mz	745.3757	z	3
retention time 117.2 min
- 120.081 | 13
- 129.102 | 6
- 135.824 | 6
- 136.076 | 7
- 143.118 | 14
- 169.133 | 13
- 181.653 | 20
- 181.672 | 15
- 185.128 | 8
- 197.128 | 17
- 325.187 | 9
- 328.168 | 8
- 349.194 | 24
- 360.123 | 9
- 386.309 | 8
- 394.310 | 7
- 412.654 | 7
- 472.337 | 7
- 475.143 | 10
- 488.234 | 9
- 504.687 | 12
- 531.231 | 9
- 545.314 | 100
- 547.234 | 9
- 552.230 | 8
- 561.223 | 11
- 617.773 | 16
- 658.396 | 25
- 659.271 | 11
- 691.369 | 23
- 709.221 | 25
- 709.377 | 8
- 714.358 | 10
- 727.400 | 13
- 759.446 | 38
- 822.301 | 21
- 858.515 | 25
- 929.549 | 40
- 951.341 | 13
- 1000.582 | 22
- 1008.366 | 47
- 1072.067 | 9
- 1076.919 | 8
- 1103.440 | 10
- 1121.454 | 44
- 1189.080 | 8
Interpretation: M(ox)SDPDM(ox)IEGIIAAVTIPVMAK
How sure: 99%
Other candidates: n/a
Modified residues: oxidation on M1 and oxidation on M6
Formula: C96H164N22O32S3
Matched intensity: 65%
Taxon: Mycobacterium tuberculosis
Neutral mass: 2233.105 Da
Peak assignments:
- 120.081 | 13 unassigned
- 129.102 | 6 y1-H2O
- 135.824 | 6 unassigned
- 136.076 | 7 unassigned
- 143.118 | 14 unassigned
- 169.133 | 13 int. PV-CO
- 181.653 | 20 unassigned
- 181.672 | 15 unassigned
- 185.128 | 8 int. IA
- 197.128 | 17 int. PV
- 325.187 | 9 unassigned
- 328.168 | 8 int. PVM
- 349.194 | 24 y3
- 360.123 | 9 int. PDM(ox)
- 386.309 | 8 unassigned
- 394.310 | 7 unassigned
- 412.654 | 7 unassigned
- 472.337 | 7 unassigned
- 475.143 | 10 unassigned
- 488.234 | 9 unassigned
- 504.687 | 12 unassigned
- 531.231 | 9 unassigned
- 545.314 | 100 y5
- 547.234 | 9 unassigned
- 552.230 | 8 unassigned
- 561.223 | 11 unassigned
- 617.773 | 16 unassigned
- 658.396 | 25 y6
- 659.271 | 11 int. PDM(ox)IEG
- 691.369 | 23 unassigned
- 709.221 | 25 b6
- 709.377 | 8 unassigned
- 714.358 | 10 unassigned
- 727.400 | 13 unassigned
- 759.446 | 38 y7
- 822.301 | 21 b7
- 858.515 | 25 y8
- 929.549 | 40 y9
- 951.341 | 13 b8
- 1000.582 | 22 y10
- 1008.366 | 47 b9
- 1072.067 | 9 unassigned
- 1076.919 | 8 unassigned
- 1103.440 | 10 b10-H2O
- 1121.454 | 44 b10
- 1189.080 | 8 unassigned

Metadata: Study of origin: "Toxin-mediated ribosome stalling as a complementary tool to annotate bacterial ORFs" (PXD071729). Material from Mycobacterium tuberculosis H37Rv was analysed. Enzymatic digestion was performed using trypsin. Instrument used: Orbitrap Eclipse.